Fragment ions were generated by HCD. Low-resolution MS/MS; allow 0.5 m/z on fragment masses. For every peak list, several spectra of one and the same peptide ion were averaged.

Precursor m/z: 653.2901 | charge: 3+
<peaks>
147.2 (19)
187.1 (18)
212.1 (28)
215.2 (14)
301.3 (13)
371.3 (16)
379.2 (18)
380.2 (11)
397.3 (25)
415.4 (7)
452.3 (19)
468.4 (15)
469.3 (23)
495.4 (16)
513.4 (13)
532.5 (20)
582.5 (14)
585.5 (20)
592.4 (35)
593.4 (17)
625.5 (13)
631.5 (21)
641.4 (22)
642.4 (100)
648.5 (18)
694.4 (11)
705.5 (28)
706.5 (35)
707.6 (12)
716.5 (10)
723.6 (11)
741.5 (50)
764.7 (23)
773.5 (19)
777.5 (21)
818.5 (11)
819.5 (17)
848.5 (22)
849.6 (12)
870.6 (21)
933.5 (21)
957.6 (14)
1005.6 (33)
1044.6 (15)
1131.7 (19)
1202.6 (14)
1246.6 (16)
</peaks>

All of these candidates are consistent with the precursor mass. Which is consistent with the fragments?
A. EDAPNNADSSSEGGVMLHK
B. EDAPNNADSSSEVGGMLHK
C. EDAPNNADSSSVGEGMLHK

Selected: B, EDAPNNADSSSEVGGMLHK. b and y ions that find a matching peak: 12 for A, 14 for B and 11 for C.

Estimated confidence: 99%
Annotated peaks: 147.2 [y(1)] | 397.3 [y(3)] | 585.5 [y(5)] | 625.5 [y(6)-NH3] | 641.4 [b(6)] | 642.4 [y(6)] | 694.4 [b(7)-H2O] | 716.5 [y(14)^2] | 723.6 [y(7)-H2O] | 741.5 [y(7)] | 764.7 [y(15)-H2O^2] | 773.5 [y(15)^2] | 848.5 [y(17)-H2O^2] | 870.6 [y(8)] | 957.6 [y(9)] | 1044.6 [y(10)] | 1131.7 [y(11)] | 1246.6 [y(12)]